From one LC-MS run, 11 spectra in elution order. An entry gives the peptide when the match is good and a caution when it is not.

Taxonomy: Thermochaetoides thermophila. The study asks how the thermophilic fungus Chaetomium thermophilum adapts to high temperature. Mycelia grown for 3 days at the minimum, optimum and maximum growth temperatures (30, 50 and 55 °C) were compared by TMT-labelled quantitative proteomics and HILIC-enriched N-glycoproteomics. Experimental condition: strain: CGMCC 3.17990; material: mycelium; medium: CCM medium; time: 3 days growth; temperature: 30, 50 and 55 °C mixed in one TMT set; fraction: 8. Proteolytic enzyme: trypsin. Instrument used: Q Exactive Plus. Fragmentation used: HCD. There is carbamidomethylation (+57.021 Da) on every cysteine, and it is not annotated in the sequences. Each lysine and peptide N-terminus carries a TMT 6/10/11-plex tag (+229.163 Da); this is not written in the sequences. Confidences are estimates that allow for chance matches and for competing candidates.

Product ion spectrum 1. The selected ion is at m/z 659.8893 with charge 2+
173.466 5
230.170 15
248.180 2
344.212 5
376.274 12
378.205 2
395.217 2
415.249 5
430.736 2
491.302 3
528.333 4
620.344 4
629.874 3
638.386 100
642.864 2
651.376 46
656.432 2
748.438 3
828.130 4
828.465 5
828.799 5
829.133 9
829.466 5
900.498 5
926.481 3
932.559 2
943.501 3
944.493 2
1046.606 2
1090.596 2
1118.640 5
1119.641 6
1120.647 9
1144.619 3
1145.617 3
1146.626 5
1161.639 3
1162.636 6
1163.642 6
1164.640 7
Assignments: 651.376 [precursor-NH3++]; 230.170 [tag ion]; 376.274 [y1]; 415.249 [b2]; 344.212 [b1]; 528.333 [b3]; 926.481 [b7-NH3]; 943.501 [b7]
Leading candidate: NALAENTK
Confidence: outside chance
Other contenders: -

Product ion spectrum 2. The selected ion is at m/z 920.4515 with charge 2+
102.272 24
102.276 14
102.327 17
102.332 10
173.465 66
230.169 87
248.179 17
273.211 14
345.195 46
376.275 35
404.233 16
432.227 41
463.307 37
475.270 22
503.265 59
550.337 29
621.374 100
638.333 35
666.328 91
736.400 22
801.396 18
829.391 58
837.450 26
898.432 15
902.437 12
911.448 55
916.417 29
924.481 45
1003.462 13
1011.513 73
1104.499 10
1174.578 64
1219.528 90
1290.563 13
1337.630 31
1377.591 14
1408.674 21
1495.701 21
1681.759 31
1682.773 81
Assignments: no assignments
Leading candidate: no confident match

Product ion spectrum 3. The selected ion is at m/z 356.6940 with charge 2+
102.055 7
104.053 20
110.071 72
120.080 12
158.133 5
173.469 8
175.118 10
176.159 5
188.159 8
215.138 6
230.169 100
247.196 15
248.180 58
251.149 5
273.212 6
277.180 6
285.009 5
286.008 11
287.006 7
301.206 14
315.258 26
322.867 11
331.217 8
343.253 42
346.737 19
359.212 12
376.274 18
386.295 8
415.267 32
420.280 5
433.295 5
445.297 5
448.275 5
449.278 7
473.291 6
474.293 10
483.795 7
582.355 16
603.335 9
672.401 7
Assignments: no assignments
Leading candidate: none found

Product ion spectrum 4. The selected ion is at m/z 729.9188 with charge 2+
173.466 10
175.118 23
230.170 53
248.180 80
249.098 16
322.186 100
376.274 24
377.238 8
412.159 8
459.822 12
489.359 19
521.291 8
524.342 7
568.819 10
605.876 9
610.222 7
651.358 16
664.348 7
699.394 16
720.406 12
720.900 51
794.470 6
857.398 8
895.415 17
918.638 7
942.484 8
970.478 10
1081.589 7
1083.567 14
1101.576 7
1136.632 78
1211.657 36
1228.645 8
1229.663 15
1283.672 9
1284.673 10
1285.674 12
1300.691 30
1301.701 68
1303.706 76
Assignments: no assignments
Leading candidate: no peptide assigned

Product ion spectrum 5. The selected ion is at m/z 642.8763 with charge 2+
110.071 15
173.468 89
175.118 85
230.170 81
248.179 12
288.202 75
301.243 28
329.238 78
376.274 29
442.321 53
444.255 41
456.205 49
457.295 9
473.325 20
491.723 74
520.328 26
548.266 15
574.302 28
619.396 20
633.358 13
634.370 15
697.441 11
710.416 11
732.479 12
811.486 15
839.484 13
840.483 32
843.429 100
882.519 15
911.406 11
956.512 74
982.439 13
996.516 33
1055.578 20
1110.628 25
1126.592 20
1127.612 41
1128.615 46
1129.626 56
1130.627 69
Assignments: 843.429 [y8]; 175.118 [y1]; 230.170 [tag ion]; 329.238 [b1]; 956.512 [y9]; 442.321 [b2]; 301.243 [a1]; 1110.628 [b9]; 811.486 [b6]; 882.519 [b7]; 697.441 [b5]
Leading candidate: VLPTGNAIDR
Confidence: probable
Other contenders: -
Theoretical neutral mass: 1283.7400 Da
Intensity explained: 38%
Protein: Uncharacterized protein (CTHT_0022890, G0S4H9)
Location: 235-244

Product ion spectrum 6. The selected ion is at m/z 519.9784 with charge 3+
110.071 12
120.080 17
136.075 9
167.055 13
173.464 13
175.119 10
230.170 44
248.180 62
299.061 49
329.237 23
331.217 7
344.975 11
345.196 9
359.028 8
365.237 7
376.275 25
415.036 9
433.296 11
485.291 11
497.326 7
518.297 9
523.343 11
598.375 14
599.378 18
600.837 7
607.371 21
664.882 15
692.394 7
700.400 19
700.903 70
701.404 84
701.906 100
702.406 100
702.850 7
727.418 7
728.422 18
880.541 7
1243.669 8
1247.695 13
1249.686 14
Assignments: 230.170 [tag ion]; 376.275 [y1]; 607.371 [y6++]; 120.080 [imm F]; 523.343 [y2]; 345.196 [b1]; 518.297 [b5++]
Leading candidate: DGKFEFK
Confidence: outside chance
Other contenders: -

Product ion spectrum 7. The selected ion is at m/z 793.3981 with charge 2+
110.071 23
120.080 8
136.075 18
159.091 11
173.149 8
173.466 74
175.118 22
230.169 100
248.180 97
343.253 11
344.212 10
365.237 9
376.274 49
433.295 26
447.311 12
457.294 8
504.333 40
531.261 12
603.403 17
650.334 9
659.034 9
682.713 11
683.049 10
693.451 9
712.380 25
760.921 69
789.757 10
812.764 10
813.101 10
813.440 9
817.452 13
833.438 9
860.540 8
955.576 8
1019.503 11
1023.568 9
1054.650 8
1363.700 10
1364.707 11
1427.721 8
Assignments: no assignments
Leading candidate: no peptide assigned

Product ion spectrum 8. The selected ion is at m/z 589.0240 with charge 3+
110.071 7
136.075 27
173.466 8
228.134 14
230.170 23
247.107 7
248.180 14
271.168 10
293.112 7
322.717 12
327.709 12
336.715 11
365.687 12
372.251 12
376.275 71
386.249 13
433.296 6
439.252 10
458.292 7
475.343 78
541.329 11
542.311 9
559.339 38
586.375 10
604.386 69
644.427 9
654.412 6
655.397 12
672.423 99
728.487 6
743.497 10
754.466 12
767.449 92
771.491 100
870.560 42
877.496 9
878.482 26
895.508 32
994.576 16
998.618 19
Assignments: no assignments
Leading candidate: unassigned

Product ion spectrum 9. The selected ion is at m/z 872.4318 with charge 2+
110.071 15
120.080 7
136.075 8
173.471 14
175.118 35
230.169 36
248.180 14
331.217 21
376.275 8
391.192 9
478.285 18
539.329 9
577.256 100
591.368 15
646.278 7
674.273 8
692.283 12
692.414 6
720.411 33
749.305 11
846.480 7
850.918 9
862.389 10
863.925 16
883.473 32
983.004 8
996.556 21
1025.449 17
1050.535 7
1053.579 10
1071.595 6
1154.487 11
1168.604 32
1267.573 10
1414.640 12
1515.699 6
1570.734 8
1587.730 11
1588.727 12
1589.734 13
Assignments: 577.256 [y5]; 230.169 [tag ion]; 175.118 [y1]; 720.411 [b4]; 883.473 [b5]; 996.556 [b6]; 331.217 [b1]; 478.285 [b2]; 863.925 [precursor-NH3++]; 591.368 [b3]; 1053.579 [b7]; 391.192 [y3]; 674.273 [y6-NH3]; 136.075 [imm Y]; 120.080 [imm F]; 692.414 [a4]
Leading candidate: TFLEYLGNGETDR
Confidence: probable
Other contenders: -
Theoretical neutral mass: 1742.8678 Da
Intensity explained: 58%
Protein: Serine hydroxymethyltransferase (CTHT_0047070, G0S9T2)
Location: 495-507

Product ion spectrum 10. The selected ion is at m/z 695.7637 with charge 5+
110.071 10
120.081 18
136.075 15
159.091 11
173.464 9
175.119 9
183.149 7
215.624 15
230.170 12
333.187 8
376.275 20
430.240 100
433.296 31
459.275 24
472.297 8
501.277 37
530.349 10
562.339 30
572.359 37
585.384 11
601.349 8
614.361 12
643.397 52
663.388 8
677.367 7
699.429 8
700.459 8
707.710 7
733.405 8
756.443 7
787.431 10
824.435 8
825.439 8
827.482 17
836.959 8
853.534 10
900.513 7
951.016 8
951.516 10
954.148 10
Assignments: no assignments
Leading candidate: unknown

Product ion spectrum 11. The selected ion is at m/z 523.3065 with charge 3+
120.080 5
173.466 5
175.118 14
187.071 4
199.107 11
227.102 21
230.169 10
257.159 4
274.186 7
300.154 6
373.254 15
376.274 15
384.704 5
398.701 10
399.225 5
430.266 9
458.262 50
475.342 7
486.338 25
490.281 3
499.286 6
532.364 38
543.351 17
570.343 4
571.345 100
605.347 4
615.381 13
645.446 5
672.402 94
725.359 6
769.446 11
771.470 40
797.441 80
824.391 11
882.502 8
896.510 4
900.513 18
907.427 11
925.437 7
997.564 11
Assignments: 571.345 [b3]; 672.402 [y6]; 797.441 [b5]; 458.262 [b2]; 771.470 [y7]; 486.338 [y4]; 227.102 [int. PE]; 900.513 [y8]; 543.351 [a3]; 373.254 [y3]; 175.118 [y1]; 615.381 [y5]; 199.107 [int. PE-CO]; 769.446 [a5]; 997.564 [y9]; 230.169 [tag ion]; 430.266 [a2]; 882.502 [y8-H2O]; 274.186 [y2]; 300.154 [int. GEL]; 499.286 [y9++]; 399.225 [int. VGEL]; 187.071 [int. GE]; 896.510 [b6]; 257.159 [y2-NH3]; 490.281 [y9-H2O++]
Leading candidate: PMLPEVGELVVR
Confidence: probable
Other contenders: -
Theoretical neutral mass: 1566.9006 Da
Intensity explained: 82%